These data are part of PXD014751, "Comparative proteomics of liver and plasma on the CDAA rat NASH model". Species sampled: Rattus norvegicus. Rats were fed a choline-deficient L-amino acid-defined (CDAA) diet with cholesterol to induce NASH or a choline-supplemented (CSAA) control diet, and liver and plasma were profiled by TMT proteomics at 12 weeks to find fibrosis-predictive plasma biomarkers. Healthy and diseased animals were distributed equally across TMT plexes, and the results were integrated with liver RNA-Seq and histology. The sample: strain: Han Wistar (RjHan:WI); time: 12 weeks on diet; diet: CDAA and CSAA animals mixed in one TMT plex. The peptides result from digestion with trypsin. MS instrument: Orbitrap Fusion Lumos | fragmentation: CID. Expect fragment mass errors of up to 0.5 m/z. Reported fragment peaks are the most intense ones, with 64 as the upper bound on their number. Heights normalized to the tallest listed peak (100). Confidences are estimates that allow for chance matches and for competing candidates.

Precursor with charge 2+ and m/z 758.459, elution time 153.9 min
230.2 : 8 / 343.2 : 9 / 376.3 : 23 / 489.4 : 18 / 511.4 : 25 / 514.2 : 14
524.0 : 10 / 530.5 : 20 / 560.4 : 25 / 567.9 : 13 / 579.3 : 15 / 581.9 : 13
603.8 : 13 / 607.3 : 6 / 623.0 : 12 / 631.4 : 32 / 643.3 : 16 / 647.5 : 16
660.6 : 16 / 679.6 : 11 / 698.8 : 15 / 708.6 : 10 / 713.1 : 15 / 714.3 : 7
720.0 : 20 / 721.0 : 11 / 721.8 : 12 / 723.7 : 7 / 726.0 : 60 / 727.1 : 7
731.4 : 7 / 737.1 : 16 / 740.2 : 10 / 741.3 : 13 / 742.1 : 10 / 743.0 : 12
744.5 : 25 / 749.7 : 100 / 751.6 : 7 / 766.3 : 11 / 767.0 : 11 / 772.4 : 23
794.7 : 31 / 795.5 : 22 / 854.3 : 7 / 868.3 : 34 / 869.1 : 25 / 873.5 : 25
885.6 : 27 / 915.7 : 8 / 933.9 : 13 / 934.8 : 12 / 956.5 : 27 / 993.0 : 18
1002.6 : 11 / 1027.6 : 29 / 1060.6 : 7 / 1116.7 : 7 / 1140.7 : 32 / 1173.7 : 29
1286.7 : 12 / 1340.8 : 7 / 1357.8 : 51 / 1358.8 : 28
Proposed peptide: [+229.1629]-LGNEELAALK[+229.1629]
Estimated confidence: 0.99
Competing matches: -
Chemical formula: C62[13C]8H120N14[15N]2O20; Calculated monoisotopic mass: 1514.9074 Da; Explained intensity: 40%; Bonds covered: 9 of 9; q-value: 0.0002; Species: Rattus norvegicus; Order not fixed by the main ion series: none
Identified fragments: prec-18^2 749.7, b9 1140.7, y4 631.4, y9 1173.7, b8 1027.6, b7 956.5, b6 885.6, y3 560.4, y5 744.5, y6 873.5, b5 772.4, y1 376.3, y2 489.4, b4 643.3, b3 514.2, y7 1002.6, b1 343.2, y8 1116.7